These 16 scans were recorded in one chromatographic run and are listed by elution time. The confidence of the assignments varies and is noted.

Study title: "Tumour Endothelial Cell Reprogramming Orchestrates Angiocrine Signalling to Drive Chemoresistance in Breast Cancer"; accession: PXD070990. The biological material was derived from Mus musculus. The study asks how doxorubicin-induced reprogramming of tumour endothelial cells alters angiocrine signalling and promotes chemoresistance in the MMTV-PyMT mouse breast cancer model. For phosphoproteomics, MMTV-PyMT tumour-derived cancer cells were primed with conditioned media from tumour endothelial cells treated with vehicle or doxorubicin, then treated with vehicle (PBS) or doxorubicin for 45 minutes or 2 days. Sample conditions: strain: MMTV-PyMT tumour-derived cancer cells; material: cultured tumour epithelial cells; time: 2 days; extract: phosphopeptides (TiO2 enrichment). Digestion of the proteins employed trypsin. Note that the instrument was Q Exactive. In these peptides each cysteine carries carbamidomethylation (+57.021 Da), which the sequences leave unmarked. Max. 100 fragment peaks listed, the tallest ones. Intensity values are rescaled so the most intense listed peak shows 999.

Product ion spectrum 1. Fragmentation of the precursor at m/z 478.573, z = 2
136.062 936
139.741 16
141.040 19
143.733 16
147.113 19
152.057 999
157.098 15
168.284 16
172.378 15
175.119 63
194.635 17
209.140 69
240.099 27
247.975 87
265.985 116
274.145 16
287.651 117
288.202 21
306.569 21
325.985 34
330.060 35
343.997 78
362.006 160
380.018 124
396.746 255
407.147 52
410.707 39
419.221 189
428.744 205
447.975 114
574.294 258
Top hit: unknown

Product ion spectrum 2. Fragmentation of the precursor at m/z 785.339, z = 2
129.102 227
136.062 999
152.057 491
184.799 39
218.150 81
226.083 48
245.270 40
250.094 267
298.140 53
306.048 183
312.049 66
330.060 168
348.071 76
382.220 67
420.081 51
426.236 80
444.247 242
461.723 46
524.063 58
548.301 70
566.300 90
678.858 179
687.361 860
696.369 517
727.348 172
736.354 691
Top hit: none found

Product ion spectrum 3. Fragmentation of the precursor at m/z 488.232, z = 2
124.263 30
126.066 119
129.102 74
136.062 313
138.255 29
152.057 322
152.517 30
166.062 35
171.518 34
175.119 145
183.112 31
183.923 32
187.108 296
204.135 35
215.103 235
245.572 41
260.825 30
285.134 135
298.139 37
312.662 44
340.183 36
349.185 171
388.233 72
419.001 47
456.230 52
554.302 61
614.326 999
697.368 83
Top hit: DVM[Oxidation]PEVNR, probability 50%
Labelled peaks:
  175.12 y1
  187.11 a2
  215.10 b2
  298.14 b3-CH4SO
  388.23 y3
  456.23 precursor-CH4SO++
  614.33 y5

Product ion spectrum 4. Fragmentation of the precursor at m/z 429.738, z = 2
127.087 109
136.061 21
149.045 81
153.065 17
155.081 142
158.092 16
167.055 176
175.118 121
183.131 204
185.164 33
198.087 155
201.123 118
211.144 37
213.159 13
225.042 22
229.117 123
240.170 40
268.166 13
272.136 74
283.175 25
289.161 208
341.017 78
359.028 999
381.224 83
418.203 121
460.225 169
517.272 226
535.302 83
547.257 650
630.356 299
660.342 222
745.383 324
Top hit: IDIVENR, probability 98%
Theoretical neutral mass: 857.4607 Da
Cleavages seen: 6 of 6
Protein match: Argininosuccinate synthase (Ass1, P16460)
Labelled peaks:
  158.09 y1-NH3
  175.12 y1
  201.12 a2
  229.12 b2
  272.14 y2-NH3
  289.16 y2
  418.20 y3
  517.27 y4
  630.36 y5
  745.38 y6

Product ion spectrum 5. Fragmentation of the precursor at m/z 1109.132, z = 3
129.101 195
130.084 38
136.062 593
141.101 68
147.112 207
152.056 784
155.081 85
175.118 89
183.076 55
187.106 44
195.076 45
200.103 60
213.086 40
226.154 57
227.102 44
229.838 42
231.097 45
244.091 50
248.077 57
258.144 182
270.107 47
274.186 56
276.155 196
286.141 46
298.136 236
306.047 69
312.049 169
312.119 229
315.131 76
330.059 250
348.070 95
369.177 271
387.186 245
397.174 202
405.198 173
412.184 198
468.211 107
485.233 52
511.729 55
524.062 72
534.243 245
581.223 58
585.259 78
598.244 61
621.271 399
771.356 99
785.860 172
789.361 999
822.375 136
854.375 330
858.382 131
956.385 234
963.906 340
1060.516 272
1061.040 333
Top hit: QADVADQQTTELPAENGETENQS[Phospho]PASEEEK, probability 90%
Theoretical neutral mass: 3324.3791 Da
Cleavages seen: 9 of 29
Protein match: Non-histone chromosomal protein HMG-14 (Hmgn1, P18608)
Labelled peaks:
  129.10 y1-H2O
  130.08 y1-NH3
  147.11 y1
  183.08 b2-NH3
  200.10 b2
  258.14 y2-H2O
  276.16 y2
  286.14 ADV internal
  315.13 b3
  387.19 y3-H2O
  397.17 b4-NH3
  405.20 y3
  412.18 PAEN internal
  468.21 b5-NH3
  485.23 b5
  534.24 y4
  598.24 PAENGE internal
  621.27 y5
  771.36 y7-H2O
  789.36 y7
  858.38 y8-H3PO4

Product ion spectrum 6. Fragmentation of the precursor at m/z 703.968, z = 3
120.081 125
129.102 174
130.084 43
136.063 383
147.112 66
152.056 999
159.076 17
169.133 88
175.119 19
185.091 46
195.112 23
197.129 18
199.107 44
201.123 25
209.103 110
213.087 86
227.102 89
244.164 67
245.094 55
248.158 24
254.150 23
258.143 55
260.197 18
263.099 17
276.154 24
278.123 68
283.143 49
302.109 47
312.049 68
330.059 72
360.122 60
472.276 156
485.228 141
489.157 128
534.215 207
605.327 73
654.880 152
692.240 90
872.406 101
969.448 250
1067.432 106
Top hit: ASLSPM[Oxidation]DEPVPDSES[Phospho]PVEK, probability 70%; else ASLSPM[Oxidation]DEPVPDS[Phospho]ESPVEK, probability 20%
Positional isomers that this scan does not fully resolve.
Protein match: Microtubule-associated protein 1B (Map1b, P14873)
Labelled peaks under the best match:
  129.10 y1-H2O
  147.11 y1
  159.08 b2
  244.16 a3
  254.15 b3-H2O
  258.14 y2-H2O
  276.15 y2
  360.12 PM[Oxidation]D internal
  472.28 y4
  485.23 y9-H3PO4++
  534.22 y9++
  969.45 y9-H3PO4
  1067.43 y9

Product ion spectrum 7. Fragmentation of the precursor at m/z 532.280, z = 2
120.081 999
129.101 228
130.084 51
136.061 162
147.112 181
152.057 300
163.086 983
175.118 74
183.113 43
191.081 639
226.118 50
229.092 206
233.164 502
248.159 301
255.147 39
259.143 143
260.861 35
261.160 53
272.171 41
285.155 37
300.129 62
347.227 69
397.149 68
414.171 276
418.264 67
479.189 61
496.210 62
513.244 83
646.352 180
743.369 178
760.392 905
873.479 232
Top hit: no reliable match

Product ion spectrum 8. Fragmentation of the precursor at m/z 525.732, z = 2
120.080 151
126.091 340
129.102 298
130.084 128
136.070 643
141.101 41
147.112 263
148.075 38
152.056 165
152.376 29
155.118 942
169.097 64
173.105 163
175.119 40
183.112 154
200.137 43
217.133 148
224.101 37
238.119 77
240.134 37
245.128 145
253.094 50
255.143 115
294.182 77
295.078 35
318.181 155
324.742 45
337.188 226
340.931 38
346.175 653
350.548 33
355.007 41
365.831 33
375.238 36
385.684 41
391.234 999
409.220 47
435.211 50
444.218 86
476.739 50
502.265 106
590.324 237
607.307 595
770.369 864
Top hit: S[Phospho]LYSEPFK, probability 90%
Theoretical neutral mass: 1049.4471 Da
Cleavages seen: 5 of 7
Protein match: Microtubule-associated protein 6 (Map6, Q7TSJ2)
Labelled peaks:
  120.08 F immonium
  129.10 y1-H2O
  130.08 y1-NH3
  147.11 y1
  183.11 b2-H3PO4
  217.13 PF-CO internal
  245.13 PF internal
  253.09 a2
  294.18 y2
  346.18 b3-H3PO4
  385.68 y6++
  391.23 y3
  476.74 precursor-H3PO4++
  502.27 y4-H2O
  607.31 y5
  770.37 y6

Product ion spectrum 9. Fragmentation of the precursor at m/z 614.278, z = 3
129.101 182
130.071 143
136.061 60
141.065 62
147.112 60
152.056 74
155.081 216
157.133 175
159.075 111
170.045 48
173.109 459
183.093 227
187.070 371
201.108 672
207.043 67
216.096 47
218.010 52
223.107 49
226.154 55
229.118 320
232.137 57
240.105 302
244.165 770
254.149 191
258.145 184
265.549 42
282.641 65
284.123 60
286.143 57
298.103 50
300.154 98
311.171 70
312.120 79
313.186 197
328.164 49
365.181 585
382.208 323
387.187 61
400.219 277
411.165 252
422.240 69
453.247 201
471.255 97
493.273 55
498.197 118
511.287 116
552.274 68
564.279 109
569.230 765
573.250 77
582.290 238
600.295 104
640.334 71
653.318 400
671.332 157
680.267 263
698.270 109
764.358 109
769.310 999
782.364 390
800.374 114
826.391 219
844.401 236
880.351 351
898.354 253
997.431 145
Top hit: ASLGSLEGEVEAEASS[Phospho]PK, probability 99%
Theoretical neutral mass: 1839.8139 Da
Cleavages seen: 10 of 17
Protein match: AHNAK nucleoprotein (Ahnak, E9Q616)
Labelled peaks:
  129.10 y1-H2O
  141.07 b2-H2O
  147.11 y1
  159.08 b2
  187.07 EG internal
  226.15 y2-H2O
  229.12 EV internal
  244.17 y2
  254.15 b3-H2O
  258.15 SLG internal
  300.15 LEG internal
  311.17 b4-H2O
  313.19 y3-H3PO4
  387.19 GSLE internal
  400.22 y4-H3PO4
  411.17 y3
  471.26 y5-H3PO4
  498.20 y4
  511.29 b6-H2O
  569.23 y5
  600.30 y6-H3PO4
  640.33 b7-H2O
  671.33 y7-H3PO4
  680.27 y6-H2O
  698.27 y6
  769.31 y7
  800.37 y8-H3PO4
  826.39 b9-H2O
  844.40 b9
  880.35 y8-H2O
  898.35 y8
  997.43 y9

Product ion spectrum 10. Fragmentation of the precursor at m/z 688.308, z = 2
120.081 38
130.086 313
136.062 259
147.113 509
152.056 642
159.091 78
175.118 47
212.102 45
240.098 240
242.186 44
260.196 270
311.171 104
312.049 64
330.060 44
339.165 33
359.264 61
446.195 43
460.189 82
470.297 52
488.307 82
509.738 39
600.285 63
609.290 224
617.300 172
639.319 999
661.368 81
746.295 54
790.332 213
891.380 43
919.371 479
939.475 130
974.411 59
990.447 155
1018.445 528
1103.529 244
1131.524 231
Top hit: no confident match

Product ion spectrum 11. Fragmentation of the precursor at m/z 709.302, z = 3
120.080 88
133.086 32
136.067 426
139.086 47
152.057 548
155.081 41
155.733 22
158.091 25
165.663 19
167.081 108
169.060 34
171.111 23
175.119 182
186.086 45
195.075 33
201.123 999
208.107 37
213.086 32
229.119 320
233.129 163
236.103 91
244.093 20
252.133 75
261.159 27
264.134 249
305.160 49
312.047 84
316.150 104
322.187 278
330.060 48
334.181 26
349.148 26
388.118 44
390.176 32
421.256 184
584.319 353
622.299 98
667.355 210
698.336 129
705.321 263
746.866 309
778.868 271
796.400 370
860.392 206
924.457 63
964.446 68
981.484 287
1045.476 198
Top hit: DLSSS[Phospho]PPGPYGQEM[Oxidation]YVFR, probability 80%; else DLSS[Phospho]SPPGPYGQEM[Oxidation]YVFR, probability 15%
Positional isomers that this scan does not fully resolve.
Protein match: 5'-AMP-activated protein kinase subunit beta-2 (Prkab2, Q6PAM0)
Labelled peaks under the best match:
  120.08 F immonium
  155.08 PG internal
  158.09 y1-NH3
  175.12 y1
  186.09 GQ internal
  201.12 a2
  229.12 b2
  252.13 PPG internal
  305.16 y2-NH3
  316.15 b3
  322.19 y2
  349.15 YGQ internal
  421.26 y3
  584.32 y4
  667.36 y5-CH4SO
  746.87 y13-CH4SO++
  778.87 y13++
  796.40 y6-CH4SO
  860.39 y6
  924.46 y7-CH4SO
  981.48 y8-CH4SO
  1045.48 y8

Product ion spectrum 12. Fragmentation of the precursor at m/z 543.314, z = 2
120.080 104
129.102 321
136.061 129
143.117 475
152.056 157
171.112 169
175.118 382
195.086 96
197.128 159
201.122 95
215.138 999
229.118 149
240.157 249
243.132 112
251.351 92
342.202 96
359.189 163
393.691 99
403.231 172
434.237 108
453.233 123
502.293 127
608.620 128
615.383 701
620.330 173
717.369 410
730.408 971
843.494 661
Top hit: EIIDLVLDR, probability 99%
Theoretical neutral mass: 1084.6128 Da
Cleavages seen: 6 of 8
Labelled peaks:
  175.12 y1
  201.12 ID-CO internal
  215.14 a2
  229.12 ID internal
  243.13 b2
  342.20 IID internal
  403.23 y3
  453.23 b4-H2O
  502.29 y4
  615.38 y5
  730.41 y6
  843.49 y7

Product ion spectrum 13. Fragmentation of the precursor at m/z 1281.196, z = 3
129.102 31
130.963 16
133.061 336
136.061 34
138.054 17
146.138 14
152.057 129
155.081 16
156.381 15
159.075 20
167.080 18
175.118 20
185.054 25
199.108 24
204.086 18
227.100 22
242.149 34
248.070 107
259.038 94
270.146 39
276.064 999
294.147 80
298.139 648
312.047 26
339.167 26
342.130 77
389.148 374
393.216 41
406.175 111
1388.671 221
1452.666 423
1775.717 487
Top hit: DCLQPEDYDTS[Phospho]LQEENDRTPPPDDIFYDVM[Oxidation]K, probability 20%; else DCLQPEDYDTSLQEENDRT[Phospho]PPPDDIFYDVM[Oxidation]K, probability 20%; else DCLQPEDYDT[Phospho]SLQEENDRTPPPDDIFYDVM[Oxidation]K, probability 10%; else DCLQPEDY[Phospho]DTSLQEENDRTPPPDDIFYDVM[Oxidation]K, probability 10%
Positional isomers that this scan does not fully resolve.
Labelled peaks under the best match:
  129.10 y1-H2O
  199.11 TP internal
  227.10 PE internal
  242.15 LQ internal
  248.07 a2
  276.06 b2
  294.15 y2
  342.13 PED internal
  389.15 b3
  393.22 y3
  1388.67 y12-CH4SO
  1452.67 y12

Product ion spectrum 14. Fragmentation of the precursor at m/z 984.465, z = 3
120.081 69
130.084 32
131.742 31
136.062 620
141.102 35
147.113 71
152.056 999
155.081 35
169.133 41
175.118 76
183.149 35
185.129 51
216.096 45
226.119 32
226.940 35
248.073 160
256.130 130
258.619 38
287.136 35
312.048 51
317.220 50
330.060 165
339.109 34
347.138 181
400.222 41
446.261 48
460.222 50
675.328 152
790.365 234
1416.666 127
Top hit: SCVLFNCAALASQIAAEQNLDNDEGLK, probability 90%
Theoretical neutral mass: 2950.3801 Da
Cleavages seen: 9 of 26
Protein match: Programmed cell death 6-interacting protein (Pdcd6ip, Q9WU78)
Labelled peaks:
  120.08 F immonium
  130.08 y1-NH3
  147.11 y1
  248.07 b2
  287.14 ASQ internal
  317.22 y3
  347.14 b3
  400.22 LASQ internal
  446.26 y4
  460.22 b4
  675.33 y6
  790.37 y7
  1416.67 y13

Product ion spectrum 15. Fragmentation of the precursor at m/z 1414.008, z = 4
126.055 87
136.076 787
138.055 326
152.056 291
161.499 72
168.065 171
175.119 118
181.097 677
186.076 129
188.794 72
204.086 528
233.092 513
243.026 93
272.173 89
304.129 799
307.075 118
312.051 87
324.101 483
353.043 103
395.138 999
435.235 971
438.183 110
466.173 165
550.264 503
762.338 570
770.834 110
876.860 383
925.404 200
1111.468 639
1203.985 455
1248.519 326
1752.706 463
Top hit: unidentified

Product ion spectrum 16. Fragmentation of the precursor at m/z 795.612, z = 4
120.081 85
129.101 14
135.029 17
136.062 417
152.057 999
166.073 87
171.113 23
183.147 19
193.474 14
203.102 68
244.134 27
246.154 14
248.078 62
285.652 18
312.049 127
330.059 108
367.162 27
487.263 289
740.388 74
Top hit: VALGDGVQLPPGDYSTT[Phospho]PGGTLFSTT[Phospho]PGGTR, probability 20%; else VALGDGVQLPPGDYS[Phospho]TTPGGTLFSTT[Phospho]PGGTR, probability 10%; else VALGDGVQLPPGDYST[Phospho]TPGGTLFSTT[Phospho]PGGTR, probability 5%
Positional isomers that this scan does not fully resolve.
Labelled peaks under the best match:
  120.08 F immonium
  171.11 b2
  244.13 y5++
  285.65 y6-H3PO4++
  367.16 PPGD internal
  487.26 y5
  740.39 b8